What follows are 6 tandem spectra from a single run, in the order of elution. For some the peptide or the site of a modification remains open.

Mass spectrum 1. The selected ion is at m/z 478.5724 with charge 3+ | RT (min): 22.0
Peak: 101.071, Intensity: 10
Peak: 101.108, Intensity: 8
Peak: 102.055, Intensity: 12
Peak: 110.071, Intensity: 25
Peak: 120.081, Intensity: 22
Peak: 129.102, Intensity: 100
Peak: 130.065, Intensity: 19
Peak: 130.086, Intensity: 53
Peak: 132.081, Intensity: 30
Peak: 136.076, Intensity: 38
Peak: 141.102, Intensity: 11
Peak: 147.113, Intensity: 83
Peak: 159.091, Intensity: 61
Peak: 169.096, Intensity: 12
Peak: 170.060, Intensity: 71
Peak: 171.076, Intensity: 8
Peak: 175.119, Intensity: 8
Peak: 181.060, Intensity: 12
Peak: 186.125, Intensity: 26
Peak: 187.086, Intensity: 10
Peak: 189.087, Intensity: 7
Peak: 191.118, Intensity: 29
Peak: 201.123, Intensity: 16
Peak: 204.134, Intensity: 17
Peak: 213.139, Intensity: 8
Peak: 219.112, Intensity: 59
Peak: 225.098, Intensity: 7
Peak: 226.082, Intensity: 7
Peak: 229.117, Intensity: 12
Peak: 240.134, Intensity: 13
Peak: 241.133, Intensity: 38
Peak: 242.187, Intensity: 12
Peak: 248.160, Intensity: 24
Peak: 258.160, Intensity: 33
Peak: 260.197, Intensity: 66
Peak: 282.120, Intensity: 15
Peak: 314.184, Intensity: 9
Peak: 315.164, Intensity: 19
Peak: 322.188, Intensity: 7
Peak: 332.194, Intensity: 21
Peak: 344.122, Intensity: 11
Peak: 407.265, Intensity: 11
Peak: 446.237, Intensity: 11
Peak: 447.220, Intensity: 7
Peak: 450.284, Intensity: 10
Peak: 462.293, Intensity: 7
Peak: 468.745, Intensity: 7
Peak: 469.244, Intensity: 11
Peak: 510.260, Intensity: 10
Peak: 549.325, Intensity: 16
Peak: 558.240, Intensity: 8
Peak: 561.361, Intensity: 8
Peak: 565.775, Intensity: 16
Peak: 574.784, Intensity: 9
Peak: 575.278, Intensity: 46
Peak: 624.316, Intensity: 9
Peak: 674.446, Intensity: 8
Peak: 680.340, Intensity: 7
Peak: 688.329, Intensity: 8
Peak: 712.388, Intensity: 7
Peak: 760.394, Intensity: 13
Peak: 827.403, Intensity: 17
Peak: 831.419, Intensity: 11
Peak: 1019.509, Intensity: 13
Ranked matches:
* WVESTAK[+57.0215]GADQGK (leaning, 75%)
Identified fragments:
101.071 → imm(Q)
101.108 → imm(K)
102.055 → imm(E)
129.102 → y1-H2O
130.086 → y1-NH3
147.113 → y1
159.091 → imm(W)
186.125 → y2-H2O
204.134 → y2
258.160 → a2
314.184 → y3-H2O
315.164 → y3-NH3
332.194 → y3
447.220 → y4
510.260 → y10++
565.775 → y11-H2O++
574.784 → y11++
575.278 → y6
624.316 → y12++
760.394 → y7
1019.509 → y10

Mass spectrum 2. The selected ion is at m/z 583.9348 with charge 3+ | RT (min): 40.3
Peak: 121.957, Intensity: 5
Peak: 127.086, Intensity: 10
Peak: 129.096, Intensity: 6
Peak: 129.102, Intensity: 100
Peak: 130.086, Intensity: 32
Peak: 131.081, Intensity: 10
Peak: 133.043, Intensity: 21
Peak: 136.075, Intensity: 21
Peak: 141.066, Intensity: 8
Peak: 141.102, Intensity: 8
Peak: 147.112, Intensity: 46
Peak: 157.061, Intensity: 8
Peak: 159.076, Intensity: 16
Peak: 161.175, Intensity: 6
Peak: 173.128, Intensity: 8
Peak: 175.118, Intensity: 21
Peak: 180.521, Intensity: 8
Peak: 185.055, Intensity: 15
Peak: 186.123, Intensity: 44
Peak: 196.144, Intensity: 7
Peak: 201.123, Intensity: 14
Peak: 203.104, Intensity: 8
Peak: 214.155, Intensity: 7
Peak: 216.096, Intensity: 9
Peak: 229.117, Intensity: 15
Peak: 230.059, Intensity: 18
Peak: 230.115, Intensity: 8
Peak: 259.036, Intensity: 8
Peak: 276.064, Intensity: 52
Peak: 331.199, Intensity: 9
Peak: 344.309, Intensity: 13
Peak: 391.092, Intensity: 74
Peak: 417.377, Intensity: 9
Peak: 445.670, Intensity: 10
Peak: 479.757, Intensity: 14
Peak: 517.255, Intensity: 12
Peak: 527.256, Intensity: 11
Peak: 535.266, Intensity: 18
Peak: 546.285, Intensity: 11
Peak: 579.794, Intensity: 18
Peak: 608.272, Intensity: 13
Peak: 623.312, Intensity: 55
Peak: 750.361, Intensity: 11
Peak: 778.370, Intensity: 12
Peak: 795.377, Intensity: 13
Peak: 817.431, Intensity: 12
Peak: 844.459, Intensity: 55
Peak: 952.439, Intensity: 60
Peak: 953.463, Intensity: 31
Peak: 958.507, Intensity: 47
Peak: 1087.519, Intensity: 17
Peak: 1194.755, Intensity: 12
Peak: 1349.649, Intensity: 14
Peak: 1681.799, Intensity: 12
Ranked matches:
* C[+57.0215]DDLSAENGQLRNEK via the M+1 peak (confident, 99%)
Identified fragments:
129.102 → y1-H2O
130.086 → y1-NH3
133.043 → a1
147.112 → y1
276.064 → b2
391.092 → b3
479.757 → y8++
535.266 → y9-H2O++
579.794 → y10++
623.312 → y11++
844.459 → y7
958.507 → y8

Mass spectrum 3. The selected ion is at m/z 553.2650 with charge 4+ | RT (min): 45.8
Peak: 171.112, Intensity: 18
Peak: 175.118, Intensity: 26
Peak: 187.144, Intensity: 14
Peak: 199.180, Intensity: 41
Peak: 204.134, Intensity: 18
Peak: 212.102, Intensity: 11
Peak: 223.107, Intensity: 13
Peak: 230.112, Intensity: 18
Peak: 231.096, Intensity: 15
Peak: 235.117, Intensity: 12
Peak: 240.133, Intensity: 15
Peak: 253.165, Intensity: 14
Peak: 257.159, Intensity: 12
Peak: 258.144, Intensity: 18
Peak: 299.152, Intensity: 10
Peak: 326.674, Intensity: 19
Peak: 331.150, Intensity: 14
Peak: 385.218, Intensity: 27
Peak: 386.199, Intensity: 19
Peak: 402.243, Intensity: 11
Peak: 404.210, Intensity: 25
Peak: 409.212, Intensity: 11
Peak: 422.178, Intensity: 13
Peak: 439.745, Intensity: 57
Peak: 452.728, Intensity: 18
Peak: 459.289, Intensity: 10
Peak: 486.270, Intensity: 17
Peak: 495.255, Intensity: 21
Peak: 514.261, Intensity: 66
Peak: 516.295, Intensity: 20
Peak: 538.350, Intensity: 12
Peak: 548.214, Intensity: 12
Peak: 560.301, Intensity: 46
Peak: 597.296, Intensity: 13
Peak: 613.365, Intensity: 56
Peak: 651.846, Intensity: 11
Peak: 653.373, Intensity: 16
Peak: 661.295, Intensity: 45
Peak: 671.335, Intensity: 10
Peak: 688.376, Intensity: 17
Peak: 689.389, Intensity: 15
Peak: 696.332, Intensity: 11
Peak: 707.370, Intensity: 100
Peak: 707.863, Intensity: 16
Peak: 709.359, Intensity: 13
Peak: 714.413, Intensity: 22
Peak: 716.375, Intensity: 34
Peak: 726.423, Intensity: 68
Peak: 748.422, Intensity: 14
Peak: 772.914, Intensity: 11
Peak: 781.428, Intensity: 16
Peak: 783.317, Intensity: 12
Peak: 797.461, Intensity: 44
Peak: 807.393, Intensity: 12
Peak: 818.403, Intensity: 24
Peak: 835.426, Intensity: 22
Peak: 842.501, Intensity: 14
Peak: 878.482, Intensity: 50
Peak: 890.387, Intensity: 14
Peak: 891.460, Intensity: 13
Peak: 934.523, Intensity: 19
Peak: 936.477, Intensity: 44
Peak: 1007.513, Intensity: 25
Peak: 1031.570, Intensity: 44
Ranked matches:
* IRDEM[+15.9949]MDTETEKTPLQQK via the M+1 peak (confident, 98%)
Identified fragments:
253.165 → b2-NH3
257.159 → y2-H2O
258.144 → y2-NH3
331.150 → b5++
385.218 → b3
386.199 → y3-NH3
514.261 → b4
548.214 → internal RDEM[+15.9949]
597.296 → b5-CH4SO
613.365 → y5
651.846 → y11++
661.295 → b5
709.359 → y12++
714.413 → y6
842.501 → y7

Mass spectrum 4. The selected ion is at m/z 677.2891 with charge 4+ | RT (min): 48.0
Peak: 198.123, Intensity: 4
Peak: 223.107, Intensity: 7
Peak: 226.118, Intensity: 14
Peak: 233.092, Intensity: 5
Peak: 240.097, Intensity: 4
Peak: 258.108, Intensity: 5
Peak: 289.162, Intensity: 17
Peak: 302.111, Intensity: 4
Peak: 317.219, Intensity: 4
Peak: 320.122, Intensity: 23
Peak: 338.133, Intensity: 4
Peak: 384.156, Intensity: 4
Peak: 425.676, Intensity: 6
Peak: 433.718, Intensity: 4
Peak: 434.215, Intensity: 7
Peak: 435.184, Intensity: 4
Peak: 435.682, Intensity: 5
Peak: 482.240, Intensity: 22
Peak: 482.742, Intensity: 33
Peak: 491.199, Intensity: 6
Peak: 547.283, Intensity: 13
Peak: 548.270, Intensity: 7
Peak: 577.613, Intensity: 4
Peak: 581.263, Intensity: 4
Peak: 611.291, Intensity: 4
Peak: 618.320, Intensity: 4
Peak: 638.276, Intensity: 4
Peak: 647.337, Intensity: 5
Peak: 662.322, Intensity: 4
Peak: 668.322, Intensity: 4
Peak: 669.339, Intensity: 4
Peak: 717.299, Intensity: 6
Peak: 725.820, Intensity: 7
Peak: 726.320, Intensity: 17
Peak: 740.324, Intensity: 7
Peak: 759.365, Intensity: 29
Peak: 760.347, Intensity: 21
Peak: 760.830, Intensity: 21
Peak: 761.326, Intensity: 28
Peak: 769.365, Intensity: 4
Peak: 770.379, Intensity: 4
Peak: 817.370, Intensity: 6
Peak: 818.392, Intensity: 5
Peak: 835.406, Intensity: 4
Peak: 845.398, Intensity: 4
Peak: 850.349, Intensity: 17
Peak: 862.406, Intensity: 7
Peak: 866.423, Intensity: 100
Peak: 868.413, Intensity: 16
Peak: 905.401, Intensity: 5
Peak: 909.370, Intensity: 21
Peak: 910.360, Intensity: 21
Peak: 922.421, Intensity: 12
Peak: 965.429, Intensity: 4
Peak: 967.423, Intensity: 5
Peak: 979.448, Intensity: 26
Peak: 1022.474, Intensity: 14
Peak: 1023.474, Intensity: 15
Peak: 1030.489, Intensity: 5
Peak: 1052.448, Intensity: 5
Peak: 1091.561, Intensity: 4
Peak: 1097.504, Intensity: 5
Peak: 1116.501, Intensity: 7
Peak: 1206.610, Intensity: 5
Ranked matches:
* YSSMPQTN[+0.9840]NTEGYNHGYPDEKDR via the M+2 peak (doubtful, 35%)
* YSSMPQTNN[+0.9840]TEGYNHGYPDEKDR via the M+2 peak (doubtful, 20%)
* YSSMPQTNNTEGYNHGYPDEKDR via the M+3 peak (doubtful, 20%)
* YSSMPQTNNTEGYN[+0.9840]HGYPDEKDR via the M+2 peak (doubtful, 5%)
Identified fragments for the first candidate:
223.107 → a2
233.092 → b2-H2O
320.122 → b3-H2O
338.133 → b3
547.283 → y4
662.322 → y5
717.299 → y12-NH3++
725.820 → y12++
726.320 → y12++ isotope
759.365 → y6
905.401 → y7-NH3
910.360 → b8
922.421 → y7
979.448 → y8
1116.501 → y9

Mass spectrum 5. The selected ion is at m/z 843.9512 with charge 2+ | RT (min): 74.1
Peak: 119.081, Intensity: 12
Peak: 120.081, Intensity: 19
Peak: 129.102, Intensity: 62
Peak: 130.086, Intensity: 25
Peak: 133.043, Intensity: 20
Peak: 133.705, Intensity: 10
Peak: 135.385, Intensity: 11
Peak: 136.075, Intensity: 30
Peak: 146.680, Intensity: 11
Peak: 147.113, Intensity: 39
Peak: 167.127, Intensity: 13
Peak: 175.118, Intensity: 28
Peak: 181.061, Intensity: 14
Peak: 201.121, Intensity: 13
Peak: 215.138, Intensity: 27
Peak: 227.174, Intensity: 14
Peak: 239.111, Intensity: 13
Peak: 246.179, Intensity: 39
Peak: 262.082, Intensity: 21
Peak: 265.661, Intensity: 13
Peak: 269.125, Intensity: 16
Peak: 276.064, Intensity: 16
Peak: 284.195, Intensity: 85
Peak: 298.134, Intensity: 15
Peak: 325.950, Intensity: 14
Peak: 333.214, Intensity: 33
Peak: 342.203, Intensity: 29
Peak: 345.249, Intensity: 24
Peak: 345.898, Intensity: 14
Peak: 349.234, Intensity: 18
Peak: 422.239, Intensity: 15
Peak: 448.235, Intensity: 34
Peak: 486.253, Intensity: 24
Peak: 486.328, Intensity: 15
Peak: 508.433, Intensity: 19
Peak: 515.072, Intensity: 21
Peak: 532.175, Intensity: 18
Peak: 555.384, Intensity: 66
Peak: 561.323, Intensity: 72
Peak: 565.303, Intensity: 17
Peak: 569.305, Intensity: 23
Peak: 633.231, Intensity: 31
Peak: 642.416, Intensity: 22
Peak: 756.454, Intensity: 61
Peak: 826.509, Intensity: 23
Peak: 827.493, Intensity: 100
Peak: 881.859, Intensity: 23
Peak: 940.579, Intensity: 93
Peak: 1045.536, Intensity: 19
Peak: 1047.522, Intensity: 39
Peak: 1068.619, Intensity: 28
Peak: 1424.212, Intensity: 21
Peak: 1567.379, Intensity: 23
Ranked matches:
* ITC[+57.0215]DQQLANSPLVVK via the M+1 peak (confident, 99%)
Identified fragments:
129.102 → y1-H2O
130.086 → y1-NH3
133.043 → imm(C(cam))
147.113 → y1
215.138 → b2
246.179 → y2
345.249 → y3
555.384 → y5
642.416 → y6
756.454 → y7
827.493 → y8
940.579 → y9

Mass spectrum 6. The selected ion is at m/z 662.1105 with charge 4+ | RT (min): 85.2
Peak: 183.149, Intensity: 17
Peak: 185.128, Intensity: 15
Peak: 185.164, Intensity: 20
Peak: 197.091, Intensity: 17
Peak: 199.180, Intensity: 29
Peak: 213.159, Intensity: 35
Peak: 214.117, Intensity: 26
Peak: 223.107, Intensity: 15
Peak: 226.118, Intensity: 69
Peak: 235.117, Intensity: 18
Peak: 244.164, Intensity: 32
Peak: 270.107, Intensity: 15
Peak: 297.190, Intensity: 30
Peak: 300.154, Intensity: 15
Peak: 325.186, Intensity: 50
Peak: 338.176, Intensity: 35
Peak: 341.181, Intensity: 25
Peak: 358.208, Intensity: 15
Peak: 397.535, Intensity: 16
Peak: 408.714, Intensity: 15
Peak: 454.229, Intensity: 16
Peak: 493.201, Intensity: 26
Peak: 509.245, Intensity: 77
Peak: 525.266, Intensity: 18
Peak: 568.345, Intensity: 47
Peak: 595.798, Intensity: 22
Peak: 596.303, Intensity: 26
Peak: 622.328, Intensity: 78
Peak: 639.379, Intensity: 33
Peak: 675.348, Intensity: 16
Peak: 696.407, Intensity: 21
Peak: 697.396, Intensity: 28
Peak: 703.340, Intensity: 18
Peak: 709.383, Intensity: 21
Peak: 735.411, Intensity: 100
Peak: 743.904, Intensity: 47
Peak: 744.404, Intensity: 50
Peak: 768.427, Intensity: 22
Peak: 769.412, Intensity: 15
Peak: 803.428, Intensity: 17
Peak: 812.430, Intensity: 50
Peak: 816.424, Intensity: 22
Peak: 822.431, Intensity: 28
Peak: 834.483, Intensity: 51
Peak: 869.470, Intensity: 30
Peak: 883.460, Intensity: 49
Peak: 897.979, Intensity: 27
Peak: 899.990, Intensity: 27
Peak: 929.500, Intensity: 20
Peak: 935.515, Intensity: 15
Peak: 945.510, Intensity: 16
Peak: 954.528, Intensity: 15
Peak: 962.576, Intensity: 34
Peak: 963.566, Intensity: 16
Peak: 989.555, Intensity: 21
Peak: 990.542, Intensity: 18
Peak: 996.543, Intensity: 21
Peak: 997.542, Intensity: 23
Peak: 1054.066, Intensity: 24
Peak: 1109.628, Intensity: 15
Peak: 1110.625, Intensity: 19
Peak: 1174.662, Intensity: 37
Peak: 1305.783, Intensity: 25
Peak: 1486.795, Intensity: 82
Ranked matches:
* VNPGAVEAIAVHPTNPDKVLIGYNR via the M+1 peak (fairly confident, 90%)
Identified fragments:
197.091 → b2-NH3
214.117 → b2
226.118 → internal PGA
300.154 → internal AVE
325.186 → internal PGAV
341.181 → internal PDK
454.229 → internal PGAVE
509.245 → y4
525.266 → internal PGAVEA
622.328 → y5
735.411 → y6
743.904 → y13++
744.404 → y13++ isotope
803.428 → y14-H2O++
812.430 → y14++
834.483 → y7
945.510 → y17-NH3++
962.576 → y8
1054.066 → y19++
1174.662 → y10
1486.795 → y13

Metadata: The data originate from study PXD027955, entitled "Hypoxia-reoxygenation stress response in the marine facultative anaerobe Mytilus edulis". Organism: Mytilus edulis. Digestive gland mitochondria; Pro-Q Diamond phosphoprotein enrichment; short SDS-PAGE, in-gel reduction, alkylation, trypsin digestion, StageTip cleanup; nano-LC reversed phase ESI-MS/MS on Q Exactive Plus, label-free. Conditions of this sample: material: digestive gland mitochondria; extract: phosphoprotein enrichment; treatment: normoxic control. The protease used was trypsin.